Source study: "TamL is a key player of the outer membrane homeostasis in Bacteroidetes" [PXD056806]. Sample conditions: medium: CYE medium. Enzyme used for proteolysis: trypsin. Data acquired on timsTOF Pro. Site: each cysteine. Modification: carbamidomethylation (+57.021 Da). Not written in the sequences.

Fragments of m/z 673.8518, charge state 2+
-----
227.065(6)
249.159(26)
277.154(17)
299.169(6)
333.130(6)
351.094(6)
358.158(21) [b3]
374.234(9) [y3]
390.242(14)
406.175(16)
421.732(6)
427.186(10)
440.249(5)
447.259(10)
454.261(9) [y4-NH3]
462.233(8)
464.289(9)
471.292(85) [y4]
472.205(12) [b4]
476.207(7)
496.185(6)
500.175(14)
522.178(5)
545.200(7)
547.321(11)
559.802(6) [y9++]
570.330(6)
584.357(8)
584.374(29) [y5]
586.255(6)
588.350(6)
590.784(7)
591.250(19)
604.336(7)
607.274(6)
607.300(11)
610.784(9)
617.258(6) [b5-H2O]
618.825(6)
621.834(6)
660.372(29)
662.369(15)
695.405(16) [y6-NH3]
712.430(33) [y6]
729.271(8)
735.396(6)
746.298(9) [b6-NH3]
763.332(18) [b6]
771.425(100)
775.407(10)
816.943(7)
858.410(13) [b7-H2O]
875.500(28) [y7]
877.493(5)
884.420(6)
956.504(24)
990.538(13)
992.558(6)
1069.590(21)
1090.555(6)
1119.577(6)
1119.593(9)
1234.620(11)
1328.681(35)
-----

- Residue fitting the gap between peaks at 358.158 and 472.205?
  Observed 114.047, residue mass 114.043, matched to asparagine (N).

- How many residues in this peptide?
  Residue count: 11.

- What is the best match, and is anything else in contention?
  IDENYQLPNIK
Reliability: firm
Probable second peptide in the scan: YLLGQPSPETLK (2+, m/z 673.37): 277.154 [b2], 447.259 [b4], 771.425 [y7], 956.504 [y9], 1069.590 [y10]